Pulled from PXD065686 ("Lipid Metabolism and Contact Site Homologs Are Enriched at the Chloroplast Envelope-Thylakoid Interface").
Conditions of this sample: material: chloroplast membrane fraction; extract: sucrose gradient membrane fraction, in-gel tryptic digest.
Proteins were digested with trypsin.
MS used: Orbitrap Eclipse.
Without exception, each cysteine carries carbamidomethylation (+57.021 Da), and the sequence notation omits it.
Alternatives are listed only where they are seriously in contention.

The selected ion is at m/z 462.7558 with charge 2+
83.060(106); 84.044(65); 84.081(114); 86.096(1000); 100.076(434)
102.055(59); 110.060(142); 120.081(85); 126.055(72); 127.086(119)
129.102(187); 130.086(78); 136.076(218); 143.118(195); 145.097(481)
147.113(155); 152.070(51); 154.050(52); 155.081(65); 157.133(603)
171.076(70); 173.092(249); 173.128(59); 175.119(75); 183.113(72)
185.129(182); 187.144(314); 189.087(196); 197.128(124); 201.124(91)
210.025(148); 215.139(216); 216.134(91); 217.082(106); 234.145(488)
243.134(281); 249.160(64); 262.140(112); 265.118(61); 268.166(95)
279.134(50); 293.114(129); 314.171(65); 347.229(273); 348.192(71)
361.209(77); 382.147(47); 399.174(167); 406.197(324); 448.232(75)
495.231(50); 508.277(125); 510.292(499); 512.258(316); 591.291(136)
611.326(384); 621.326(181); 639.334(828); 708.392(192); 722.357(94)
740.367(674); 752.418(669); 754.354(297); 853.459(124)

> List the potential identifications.
ATIEYLSK (confident)

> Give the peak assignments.
86.10 is imm(L/I) | 639.33 is y5 | 752.42 is y6 | 510.29 is y4 | 234.15 is y2 | 145.10 is a2 | 406.20 is int. IEY | 187.14 is int. TI-CO | 243.13 is int. IE | 347.23 is y3 | 173.09 is b2 | 136.08 is imm(Y) | 215.14 is int. TI | 129.10 is y1-H2O | 621.33 is y5-H2O | 147.11 is y1 | 293.11 is int. EY | 853.46 is y7 | 197.13 is int. TI-H2O | 84.08 is imm(K-NH3) | 268.17 is b3-H2O | 216.13 is y2-H2O | 201.12 is int. LS | 130.09 is y1-NH3 | 183.11 is int. LS-H2O | 84.04 is imm(E-H2O) | 155.08 is b2-H2O | 265.12 is int. EY-CO | 173.13 is int. LS-CO | 102.06 is imm(E)